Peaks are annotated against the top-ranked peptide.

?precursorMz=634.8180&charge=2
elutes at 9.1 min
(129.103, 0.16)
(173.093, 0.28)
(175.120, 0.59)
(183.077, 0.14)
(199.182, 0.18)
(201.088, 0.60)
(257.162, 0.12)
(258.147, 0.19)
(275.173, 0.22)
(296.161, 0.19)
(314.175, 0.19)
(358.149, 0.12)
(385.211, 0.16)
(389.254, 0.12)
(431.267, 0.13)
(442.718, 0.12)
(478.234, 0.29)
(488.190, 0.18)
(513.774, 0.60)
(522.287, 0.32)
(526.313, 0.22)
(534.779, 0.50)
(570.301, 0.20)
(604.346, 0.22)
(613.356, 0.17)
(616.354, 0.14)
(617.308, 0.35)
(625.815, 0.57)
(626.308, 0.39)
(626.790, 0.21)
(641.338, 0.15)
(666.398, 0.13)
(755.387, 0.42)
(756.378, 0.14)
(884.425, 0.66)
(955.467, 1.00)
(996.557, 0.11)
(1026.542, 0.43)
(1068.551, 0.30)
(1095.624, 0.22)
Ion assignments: 175.12 -> y1, 389.25 -> y3, 526.31 -> y4, 641.34 -> y5, 755.39 -> y6, 884.43 -> y7, 442.72 -> y7++, 955.47 -> y8, 478.23 -> y8++, 1068.55 -> y9, 534.78 -> y9++, 570.30 -> y10++, 201.09 -> b2, 314.18 -> b3, 385.21 -> b4, 183.08 -> b2-H2O, 296.16 -> b3-H2O, 173.09 -> a2, 625.82 -> precursor-H2O++, 626.31 -> precursor-NH3++
Interpretation: EALAENDHTLR (confident)
Mods: none
Monoisotopic mass: 1267.6157 Da
Intensity explained: 62%
Backbone bonds with an ion: 9 of 10
Protein match: Glycosyltransferase (DEACI_2088, A0A8S0X7A4)
Protein's organism: Acididesulfobacillus acetoxydans
Probably mixed in: ILPARDTTGAVR, 2+, precursor 635.37. Ions: 604.35 -> y6, 666.40 -> b6, 996.56 -> b10, 1095.62 -> b11

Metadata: The sample comes from Acididesulfobacillus acetoxydans. Conditions of this sample: strain: DSM 29876; material: cells; medium: anoxic basal medium with glycerol and yeast extract; time: mid-exponential phase; treatment: nitrate as electron acceptor (20 mM nitrate). Digestion of the proteins employed trypsin. Fragment spectra were generated by HCD and measured on Orbitrap Exploris 480.